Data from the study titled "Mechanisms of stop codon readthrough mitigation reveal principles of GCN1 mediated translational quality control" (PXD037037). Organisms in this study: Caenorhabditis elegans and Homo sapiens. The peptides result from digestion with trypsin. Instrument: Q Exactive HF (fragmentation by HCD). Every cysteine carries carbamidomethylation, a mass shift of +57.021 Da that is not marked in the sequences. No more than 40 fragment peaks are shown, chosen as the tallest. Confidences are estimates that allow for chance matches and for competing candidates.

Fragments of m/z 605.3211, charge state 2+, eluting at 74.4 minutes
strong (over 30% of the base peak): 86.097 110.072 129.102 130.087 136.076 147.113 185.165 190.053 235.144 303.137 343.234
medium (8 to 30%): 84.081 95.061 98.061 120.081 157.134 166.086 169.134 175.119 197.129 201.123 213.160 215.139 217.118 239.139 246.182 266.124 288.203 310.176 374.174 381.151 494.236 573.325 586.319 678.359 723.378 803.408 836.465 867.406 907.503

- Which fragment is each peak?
  147.113: y1 +K, 246.182: y2 +V, 343.234: y3 +P, 586.319: y5 +QD, 723.378: y6 +H, 836.465: y7 +L, 907.503: y8 +A, 190.053: b1 +[Acetyl]-M[Oxidation], 303.137: b2 +L, 374.174: b3 +A, 867.406: b7, 129.102: y1-H2O, 130.087: y1-NH3, 239.139: b2-CH4SO, 310.176: b3-CH4SO, 803.408: b7-CH4SO, 169.134: PV-CO internal, 197.129: PV internal, 266.124: HQ internal, 381.151: HQD internal, 494.236: LHQD internal, 84.081: immonium K-NH3, 86.097: immonium L/I, 110.072: immonium H

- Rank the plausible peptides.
  [Acetyl]-M[Oxidation]LALHQDPVK
Estimated confidence: 99%